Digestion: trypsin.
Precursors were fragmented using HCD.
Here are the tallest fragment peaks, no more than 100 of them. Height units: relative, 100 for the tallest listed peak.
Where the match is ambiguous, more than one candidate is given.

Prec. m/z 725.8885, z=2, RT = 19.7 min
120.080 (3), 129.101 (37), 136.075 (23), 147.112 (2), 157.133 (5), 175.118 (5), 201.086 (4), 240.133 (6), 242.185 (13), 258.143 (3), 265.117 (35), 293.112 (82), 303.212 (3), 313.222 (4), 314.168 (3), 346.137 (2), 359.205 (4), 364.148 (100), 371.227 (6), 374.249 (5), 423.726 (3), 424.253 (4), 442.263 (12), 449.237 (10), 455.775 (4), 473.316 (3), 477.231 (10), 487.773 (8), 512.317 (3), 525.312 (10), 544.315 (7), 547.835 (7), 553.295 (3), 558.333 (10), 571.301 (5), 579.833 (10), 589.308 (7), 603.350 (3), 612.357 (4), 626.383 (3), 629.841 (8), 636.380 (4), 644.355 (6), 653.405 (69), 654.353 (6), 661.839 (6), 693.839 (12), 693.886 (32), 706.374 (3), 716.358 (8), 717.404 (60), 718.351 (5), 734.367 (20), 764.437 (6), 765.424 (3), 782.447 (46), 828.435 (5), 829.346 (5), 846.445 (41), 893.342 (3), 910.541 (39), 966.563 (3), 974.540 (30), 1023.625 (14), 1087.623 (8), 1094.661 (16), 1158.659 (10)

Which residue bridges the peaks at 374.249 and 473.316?
Between the peaks lies a gap of 99.067, matching valine (V), for which the residue mass is 99.068.

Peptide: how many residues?
12 residues.

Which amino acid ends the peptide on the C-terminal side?
K, that is, lysine.

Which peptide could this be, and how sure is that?
* YEALKEPM[Oxidation]VARK (99%)

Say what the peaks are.
129.101 y1-H2O | 136.075 Y immonium | 147.112 y1 | 201.086 internal EA | 240.133 internal KE-H2O | 242.185 internal LK | 258.143 internal KE | 265.117 a2 | 293.112 b2 | 303.212 y2 | 313.222 internal ALK | 314.168 internal EAL | 346.137 b3-H2O | 359.205 y6^2+ | 364.148 b3 | 371.227 internal LKE | 374.249 y3 | 423.726 y7^2+ | 442.263 internal EALK | 449.237 a4 | 455.775 y8-CH4SO^2+ | 473.316 y4 | 477.231 b4 | 487.773 y8^2+ | 512.317 y9-CH4SO^2+ | 544.315 y9^2+ | 547.835 y10-CH4SO^2+ | 571.301 internal PM[Oxidation]VAR | 579.833 y10^2+ | 612.357 y11-CH4SO^2+ | 644.355 y11^2+ | 653.405 y6-CH4SO | 693.886 parent-CH4SO^2+ | 706.374 a6 | 716.358 b6-H2O | 717.404 y6 | 734.367 b6 | 782.447 y7-CH4SO | 828.435 y7-H2O | 846.445 y7 | 910.541 y8-CH4SO | 974.540 y8 | 1023.625 y9-CH4SO | 1087.623 y9 | 1094.661 y10-CH4SO | 1158.659 y10